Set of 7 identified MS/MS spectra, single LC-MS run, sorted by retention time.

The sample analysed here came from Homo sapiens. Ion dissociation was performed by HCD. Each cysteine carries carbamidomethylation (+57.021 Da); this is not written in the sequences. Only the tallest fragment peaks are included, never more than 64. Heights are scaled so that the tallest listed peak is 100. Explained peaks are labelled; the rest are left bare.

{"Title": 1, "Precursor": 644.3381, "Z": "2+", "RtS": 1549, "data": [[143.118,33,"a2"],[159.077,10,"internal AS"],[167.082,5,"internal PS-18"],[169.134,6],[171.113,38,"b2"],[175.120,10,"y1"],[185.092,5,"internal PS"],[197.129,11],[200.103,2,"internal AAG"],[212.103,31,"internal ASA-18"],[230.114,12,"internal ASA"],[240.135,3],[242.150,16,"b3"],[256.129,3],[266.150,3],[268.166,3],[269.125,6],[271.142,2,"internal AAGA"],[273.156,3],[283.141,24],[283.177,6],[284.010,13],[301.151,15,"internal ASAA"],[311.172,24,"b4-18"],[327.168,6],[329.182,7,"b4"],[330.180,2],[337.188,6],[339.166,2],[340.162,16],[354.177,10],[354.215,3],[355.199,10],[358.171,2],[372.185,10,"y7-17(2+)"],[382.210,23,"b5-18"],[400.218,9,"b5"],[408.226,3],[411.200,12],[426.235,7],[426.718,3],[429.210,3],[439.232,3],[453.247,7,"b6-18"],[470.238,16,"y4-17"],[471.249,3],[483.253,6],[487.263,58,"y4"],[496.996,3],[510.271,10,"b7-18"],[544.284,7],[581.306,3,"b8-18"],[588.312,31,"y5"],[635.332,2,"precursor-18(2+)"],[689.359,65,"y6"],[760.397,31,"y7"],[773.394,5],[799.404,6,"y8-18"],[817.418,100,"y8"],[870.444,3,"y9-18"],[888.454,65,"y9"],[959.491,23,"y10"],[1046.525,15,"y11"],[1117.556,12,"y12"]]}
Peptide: AVASAAGATTPSQR
Conf.: 99%
Formula: C52H90N18O20; Monoisotopic mass: 1286.6579 Da; From protein: Ataxin-1 (ATXN1, P54253); Order taken from the database: A1-V2, P11-Q13

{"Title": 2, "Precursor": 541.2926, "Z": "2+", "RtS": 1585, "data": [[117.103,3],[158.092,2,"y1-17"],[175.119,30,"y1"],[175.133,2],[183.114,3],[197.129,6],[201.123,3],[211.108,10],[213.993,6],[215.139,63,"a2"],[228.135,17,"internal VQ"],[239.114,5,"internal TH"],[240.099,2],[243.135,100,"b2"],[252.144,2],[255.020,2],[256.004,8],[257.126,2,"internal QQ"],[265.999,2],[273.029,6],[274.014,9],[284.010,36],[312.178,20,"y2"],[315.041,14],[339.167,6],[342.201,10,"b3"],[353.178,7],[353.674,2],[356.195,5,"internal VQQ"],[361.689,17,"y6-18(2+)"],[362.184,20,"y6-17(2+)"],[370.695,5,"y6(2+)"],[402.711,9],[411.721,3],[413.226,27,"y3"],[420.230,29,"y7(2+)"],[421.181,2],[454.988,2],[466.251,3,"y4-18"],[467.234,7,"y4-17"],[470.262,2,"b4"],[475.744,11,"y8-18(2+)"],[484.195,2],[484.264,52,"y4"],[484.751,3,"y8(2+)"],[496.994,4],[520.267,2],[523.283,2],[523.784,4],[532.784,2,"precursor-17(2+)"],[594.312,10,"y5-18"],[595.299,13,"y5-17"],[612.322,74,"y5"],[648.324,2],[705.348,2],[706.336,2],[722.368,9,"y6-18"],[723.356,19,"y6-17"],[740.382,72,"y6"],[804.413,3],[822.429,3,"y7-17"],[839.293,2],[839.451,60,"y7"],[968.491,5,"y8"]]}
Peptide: LEVQQATHR
Conf.: 99%
Formula: C45H76N16O15; Monoisotopic mass: 1080.5676 Da; From protein: Ataxin-1 (ATXN1, P54253); Order taken from the database: none

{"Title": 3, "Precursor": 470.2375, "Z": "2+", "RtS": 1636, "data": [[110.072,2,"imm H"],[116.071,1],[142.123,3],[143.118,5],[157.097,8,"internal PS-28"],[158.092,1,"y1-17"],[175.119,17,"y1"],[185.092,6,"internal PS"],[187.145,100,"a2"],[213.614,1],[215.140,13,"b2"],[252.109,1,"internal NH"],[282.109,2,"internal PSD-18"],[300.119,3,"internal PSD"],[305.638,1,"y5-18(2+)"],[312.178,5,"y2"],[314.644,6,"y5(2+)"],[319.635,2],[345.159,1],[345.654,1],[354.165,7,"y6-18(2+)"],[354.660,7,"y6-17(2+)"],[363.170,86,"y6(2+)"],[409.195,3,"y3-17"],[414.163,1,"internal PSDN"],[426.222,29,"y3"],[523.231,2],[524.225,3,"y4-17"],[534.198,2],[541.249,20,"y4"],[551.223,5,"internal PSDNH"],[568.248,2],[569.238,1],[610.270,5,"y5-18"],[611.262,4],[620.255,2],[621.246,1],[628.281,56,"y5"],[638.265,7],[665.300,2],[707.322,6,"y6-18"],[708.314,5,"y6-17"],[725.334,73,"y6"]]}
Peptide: TLPSDNHR
Conf.: 99%
Formula: C38H62N14O14; Monoisotopic mass: 938.4570 Da; From protein: Ataxin-1 (ATXN1, P54253); Order taken from the database: T1-L2

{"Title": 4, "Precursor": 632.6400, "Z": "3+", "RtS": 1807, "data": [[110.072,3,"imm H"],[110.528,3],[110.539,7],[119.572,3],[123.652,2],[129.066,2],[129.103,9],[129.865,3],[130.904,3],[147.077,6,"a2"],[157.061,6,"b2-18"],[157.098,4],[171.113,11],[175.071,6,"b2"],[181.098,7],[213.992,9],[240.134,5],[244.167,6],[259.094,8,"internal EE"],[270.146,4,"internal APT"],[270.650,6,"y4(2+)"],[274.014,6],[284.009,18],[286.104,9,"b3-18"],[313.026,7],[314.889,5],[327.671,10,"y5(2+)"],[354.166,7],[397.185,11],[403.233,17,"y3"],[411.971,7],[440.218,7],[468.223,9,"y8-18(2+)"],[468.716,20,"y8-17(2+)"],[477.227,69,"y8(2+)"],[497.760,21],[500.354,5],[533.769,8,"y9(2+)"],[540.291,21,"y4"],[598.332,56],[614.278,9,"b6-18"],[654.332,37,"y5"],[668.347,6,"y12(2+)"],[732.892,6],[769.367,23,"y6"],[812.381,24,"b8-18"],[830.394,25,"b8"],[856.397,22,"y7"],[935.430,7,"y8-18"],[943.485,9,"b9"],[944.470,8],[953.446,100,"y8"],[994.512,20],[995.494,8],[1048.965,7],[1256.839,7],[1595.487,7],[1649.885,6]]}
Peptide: SSEEKAPTLPSDNHRVE
Conf.: 99%
Formula: C78H126N24O31; Monoisotopic mass: 1894.9021 Da; From protein: Ataxin-1 (ATXN1, P54253); Order taken from the database: E3-K5, A6-T8, R15-E17

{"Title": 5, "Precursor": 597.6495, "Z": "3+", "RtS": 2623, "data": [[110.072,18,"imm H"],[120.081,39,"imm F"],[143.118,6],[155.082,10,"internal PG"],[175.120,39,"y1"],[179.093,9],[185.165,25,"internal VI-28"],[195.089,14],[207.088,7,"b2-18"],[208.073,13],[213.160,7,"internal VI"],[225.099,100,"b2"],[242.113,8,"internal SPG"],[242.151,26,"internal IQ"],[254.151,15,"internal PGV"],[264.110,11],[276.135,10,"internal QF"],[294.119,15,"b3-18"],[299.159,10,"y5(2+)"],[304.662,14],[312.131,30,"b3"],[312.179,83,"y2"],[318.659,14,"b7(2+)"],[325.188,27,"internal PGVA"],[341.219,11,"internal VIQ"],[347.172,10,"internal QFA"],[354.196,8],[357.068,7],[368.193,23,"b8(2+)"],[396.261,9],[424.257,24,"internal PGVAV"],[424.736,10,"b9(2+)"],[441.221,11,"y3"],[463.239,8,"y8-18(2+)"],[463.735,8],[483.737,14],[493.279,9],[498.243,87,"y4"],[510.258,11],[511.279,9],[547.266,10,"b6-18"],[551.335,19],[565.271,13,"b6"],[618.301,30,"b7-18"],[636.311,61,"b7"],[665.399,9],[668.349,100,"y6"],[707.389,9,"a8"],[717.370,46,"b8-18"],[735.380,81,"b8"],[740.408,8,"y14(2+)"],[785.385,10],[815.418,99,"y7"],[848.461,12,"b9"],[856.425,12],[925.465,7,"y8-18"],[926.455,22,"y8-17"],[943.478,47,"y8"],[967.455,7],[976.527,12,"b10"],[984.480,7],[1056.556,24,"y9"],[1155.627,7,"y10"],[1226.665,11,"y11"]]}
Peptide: SHSPGVAVIQFAVGEHR
Conf.: 99%
Formula: C79H123N25O23; Monoisotopic mass: 1789.9224 Da; From protein: Ataxin-1 (ATXN1, P54253); Order taken from the database: S1-H2, P4-V6

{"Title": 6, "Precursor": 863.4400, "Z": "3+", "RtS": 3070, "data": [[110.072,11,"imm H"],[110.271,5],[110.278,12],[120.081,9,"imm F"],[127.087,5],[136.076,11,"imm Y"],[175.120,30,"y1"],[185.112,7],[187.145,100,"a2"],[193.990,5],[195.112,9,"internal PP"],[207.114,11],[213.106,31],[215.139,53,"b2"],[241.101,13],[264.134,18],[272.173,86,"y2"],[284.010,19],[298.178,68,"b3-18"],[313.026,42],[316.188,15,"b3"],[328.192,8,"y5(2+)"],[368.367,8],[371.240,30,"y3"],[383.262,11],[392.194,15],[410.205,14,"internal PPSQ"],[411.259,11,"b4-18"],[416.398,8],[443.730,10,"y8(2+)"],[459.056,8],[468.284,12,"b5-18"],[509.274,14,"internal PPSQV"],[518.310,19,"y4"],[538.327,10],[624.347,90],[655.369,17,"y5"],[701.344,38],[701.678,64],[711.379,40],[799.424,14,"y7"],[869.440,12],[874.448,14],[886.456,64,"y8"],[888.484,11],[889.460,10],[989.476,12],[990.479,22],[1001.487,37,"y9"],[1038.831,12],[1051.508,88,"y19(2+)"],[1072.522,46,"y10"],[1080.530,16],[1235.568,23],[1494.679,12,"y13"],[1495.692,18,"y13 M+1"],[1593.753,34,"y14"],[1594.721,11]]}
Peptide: TLTLGPPSQVVMQYADSGSHFVPR at M+1
Conf.: 90%
Formula: C115H179N31O35S; Monoisotopic mass: 2586.2901 Da; From protein: Ataxin-1 (ATXN1, P54253); Order taken from the database: T1-L2, L4-G5, P6-V10, M12-Y14, G18-S19

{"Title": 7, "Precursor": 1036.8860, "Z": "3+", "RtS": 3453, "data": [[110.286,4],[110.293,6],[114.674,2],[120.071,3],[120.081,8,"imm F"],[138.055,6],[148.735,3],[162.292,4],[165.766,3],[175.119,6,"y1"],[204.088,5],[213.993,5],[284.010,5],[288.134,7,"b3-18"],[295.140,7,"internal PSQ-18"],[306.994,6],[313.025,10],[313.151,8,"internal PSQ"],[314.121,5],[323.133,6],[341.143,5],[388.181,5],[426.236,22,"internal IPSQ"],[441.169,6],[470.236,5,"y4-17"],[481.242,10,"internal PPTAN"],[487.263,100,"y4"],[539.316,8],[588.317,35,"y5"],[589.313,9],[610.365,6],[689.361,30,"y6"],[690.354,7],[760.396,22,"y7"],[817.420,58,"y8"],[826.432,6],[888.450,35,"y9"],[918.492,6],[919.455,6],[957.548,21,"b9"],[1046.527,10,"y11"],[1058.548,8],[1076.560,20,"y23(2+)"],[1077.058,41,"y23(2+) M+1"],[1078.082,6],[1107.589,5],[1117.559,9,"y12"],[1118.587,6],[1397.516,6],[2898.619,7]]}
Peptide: ASFIPSQLIPPTANPVTSAVASAAGATTPSQR
Conf.: 90%
Formula: C136H222N38O45; Monoisotopic mass: 3107.6251 Da; From protein: Ataxin-1 (ATXN1, P54253); Order taken from the database: A1-I9, P10-V20, S22-A23, P29-Q31